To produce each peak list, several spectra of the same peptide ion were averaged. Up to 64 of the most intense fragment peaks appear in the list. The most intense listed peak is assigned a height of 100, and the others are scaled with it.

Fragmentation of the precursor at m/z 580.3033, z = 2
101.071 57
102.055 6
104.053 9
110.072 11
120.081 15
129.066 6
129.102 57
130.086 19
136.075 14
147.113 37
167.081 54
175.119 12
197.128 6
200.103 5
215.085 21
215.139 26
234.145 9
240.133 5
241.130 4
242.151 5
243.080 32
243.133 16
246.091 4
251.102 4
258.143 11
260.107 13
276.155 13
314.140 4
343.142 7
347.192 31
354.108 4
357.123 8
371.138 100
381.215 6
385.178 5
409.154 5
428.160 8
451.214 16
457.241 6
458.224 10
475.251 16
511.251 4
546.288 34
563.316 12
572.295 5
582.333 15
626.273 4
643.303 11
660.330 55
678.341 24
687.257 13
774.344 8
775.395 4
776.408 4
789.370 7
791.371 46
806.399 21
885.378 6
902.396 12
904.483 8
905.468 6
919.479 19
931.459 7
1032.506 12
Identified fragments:
  147.113 y_1
  234.145 y_2
  381.215 y_3
  129.102 y_1-H2O
  130.086 y_1-NH3
  563.316 y_5-H2O
  120.081 F immonium
  136.075 Y immonium
Rank 1: KTDAYTVFSK
Conf.: 90%
Modified residues: none
Monoisotopic mass: 1158.5921 Da
Bonds covered: 3 of 9
Protein match: Ribonuclease toxin YhaV (yhaV, P64594)
Stretches of unproven order: K1-V7

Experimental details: The sample was prepared from Escherichia coli. Fragment ions were generated by HCD.